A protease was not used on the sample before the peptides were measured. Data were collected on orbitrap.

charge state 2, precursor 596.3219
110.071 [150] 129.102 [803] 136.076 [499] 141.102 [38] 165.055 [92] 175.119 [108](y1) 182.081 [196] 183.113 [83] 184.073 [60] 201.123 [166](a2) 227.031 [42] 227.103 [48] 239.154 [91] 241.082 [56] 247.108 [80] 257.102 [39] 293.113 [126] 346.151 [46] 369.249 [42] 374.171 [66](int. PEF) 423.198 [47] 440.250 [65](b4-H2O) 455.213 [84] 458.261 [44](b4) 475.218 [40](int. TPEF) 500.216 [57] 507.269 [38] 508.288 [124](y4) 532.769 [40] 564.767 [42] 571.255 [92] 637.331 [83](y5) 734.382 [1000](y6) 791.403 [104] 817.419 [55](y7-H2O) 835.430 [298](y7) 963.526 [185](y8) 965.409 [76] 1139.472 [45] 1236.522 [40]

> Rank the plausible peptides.
1. EVKTPEFVSR, probability 0.99

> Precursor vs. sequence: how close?
Calculated m/z 596.3220 implies an error of -0.2 ppm.

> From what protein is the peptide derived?
Zinc finger protein 251 (ZNF251, Q9BRH9), residues 112 to 121.

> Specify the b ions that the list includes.
b4.

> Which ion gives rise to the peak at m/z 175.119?
The ion observed at m/z 175.119 is y1. It represents the last residue (R), charge 1+.